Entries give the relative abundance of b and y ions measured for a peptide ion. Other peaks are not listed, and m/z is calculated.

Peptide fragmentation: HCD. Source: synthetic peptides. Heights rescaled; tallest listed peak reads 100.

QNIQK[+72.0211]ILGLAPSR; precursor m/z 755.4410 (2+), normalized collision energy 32
[175.119,65] (y1)
[243.109,42] (b2)
[356.193,29] (b3)
[359.204,70] (y3)
[399.229,8] (b6^2+)
[430.241,40] (y4)
[484.251,17] (b4)
[543.325,12] (y5)
[600.346,100] (y6)
[668.385,1] (b12^2+)
[684.367,8] (b5)
[713.430,99] (y7)
[797.452,1] (b6)
[826.515,60] (y8)
[967.557,2] (b8)
[1026.631,45] (y9)
[1154.689,40] (y10)
[1267.773,43] (y11)
[1335.763,3] (b12)
[1381.816,5] (y12)

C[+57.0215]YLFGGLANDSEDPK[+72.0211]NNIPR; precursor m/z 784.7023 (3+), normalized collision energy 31
[175.119,100] (y1)
[193.132,1] (y3^2+)
[272.172,39] (y2)
[385.256,7] (y3)
[407.233,1] (y6^2+)
[437.185,1] (b3)
[455.759,30] (y7^2+)
[499.299,1] (y4)
[513.272,1] (y8^2+)
[613.342,9] (y5)
[621.310,3] (y10^2+)
[698.297,2] (b6)
[771.363,2] (y13^2+)
[811.381,1] (b7)
[813.458,4] (y6)
[910.510,38] (y7)
[996.461,1] (b9)
[1025.537,11] (y8)
[1111.488,1] (b10)
[1154.580,3] (y9)
[1241.612,4] (y10)
[1356.639,1] (y11)
[1470.682,1] (y12)
[1541.719,1] (y13)

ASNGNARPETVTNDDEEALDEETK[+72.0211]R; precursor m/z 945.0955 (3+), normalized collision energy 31
[159.076,13] (b2)
[175.119,57] (y1)
[375.235,32] (y2)
[476.283,27] (y3)
[605.325,25] (y4)
[671.322,18] (b7)
[734.368,23] (y5)
[761.331,14] (y12^2+)
[849.395,71] (y6)
[962.479,100] (y7)
[1033.516,25] (y8)
[1162.559,25] (y9)
[1195.551,23] (y20^2+)
[1736.746,6] (y14)

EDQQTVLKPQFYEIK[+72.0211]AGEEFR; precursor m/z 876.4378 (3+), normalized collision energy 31
[175.119,82] (y1)
[226.119,41] (y3^2+)
[245.077,9] (b2)
[322.187,32] (y2)
[373.135,37] (b3)
[451.230,25] (y3)
[454.727,2] (y7^2+)
[471.748,5] (b8^2+)
[501.194,8] (b4)
[511.269,31] (y8^2+)
[580.273,25] (y4)
[602.242,20] (b5)
[637.294,57] (y5)
[657.322,22] (y10^2+)
[708.331,100] (y6)
[803.891,4] (b13^2+)
[843.412,19] (y13^2+)
[907.460,30] (y14^2+)
[908.447,65] (y7)
[942.489,6] (b8)
[960.491,3] (b15^2+)
[964.002,2] (y15^2+)
[1021.531,27] (y8)
[1064.060,10] (y17^2+)
[1150.574,16] (y9)
[1167.600,10] (b10)
[1313.637,12] (y10)
[1314.669,17] (b11)
[1460.706,3] (y11)
[1606.775,4] (b13)
[1685.817,11] (y13)
[1813.912,2] (y14)

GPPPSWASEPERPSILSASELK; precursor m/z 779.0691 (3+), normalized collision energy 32
[147.113,8] (y1)
[155.081,100] (b2)
[252.134,13] (b3)
[260.197,14] (y2)
[349.187,3] (b4)
[374.216,1] (y7^2+)
[389.239,1] (y3)
[436.219,1] (b5)
[476.271,4] (y4)
[522.800,1] (y10^2+)
[622.298,1] (b6)
[634.341,2] (y6)
[665.372,1] (y12^2+)
[693.336,3] (b7)
[713.899,5] (y13^2+)
[747.425,1] (y7)
[821.936,10] (y15^2+)
[857.455,4] (y16^2+)
[909.410,1] (b9)
[947.541,1] (y9)
[950.494,7] (y17^2+)
[994.010,6] (y18^2+)
[1006.463,1] (b10)
[1042.537,42] (y19^2+)
[1044.594,3] (y10)
[1091.063,95] (y20^2+)
[1095.047,1] (b21^2+)
[1139.589,1] (y21^2+)
[1200.695,1] (y11)
[1291.607,1] (b12)
[1426.790,5] (y13)
[1642.865,1] (y15)
[1899.981,1] (y17)

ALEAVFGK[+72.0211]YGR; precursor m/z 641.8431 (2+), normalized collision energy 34
[175.119,9] (y1)
[185.128,35] (b2)
[232.140,4] (y2)
[314.171,25] (b3)
[385.208,19] (b4)
[395.204,8] (y3)
[400.208,3] (y6^2+)
[449.743,1] (y7^2+)
[484.277,3] (b5)
[595.320,6] (y4)
[652.341,49] (y5)
[799.410,100] (y6)
[898.478,38] (y7)
[969.515,39] (y8)
[1098.558,28] (y9)
[1211.642,1] (y10)

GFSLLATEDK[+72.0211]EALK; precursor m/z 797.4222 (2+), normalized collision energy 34
[147.113,13] (y1)
[205.097,23] (b2)
[260.197,7] (y2)
[292.129,45] (b3)
[331.234,12] (y3)
[405.213,9] (b4)
[460.277,10] (y4)
[503.259,1] (y8^2+)
[518.297,4] (b5)
[589.334,1] (b6)
[660.393,20] (y5)
[775.420,20] (y6)
[904.462,21] (y7)
[1005.510,61] (y8)
[1076.547,100] (y9)
[1189.631,46] (y10)
[1302.715,5] (y11)
[1389.747,6] (y12)

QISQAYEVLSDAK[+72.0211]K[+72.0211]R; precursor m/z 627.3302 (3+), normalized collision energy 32
[175.119,66] (y1)
[242.150,8] (b2)
[288.179,6] (y3^2+)
[329.182,15] (b3)
[375.235,29] (y2)
[381.211,5] (y5^2+)
[424.727,4] (y6^2+)
[457.241,21] (b4)
[481.269,26] (y7^2+)
[528.278,34] (b5)
[691.341,14] (b6)
[761.415,47] (y5)
[820.384,38] (b7)
[848.447,100] (y6)
[853.436,1] (b14^2+)
[919.452,26] (b8)
[961.531,35] (y7)
[1060.600,9] (y8)
[1119.568,1] (b10)
[1189.642,1] (y9)
[1234.595,4] (b11)

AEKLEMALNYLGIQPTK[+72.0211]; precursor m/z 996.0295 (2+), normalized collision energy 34
[201.087,2] (b2)
[219.134,2] (y1)
[329.182,11] (b3)
[553.298,5] (y9^2+)
[571.309,5] (b5)
[702.349,6] (b6)
[773.386,3] (b7)
[828.483,100] (y7)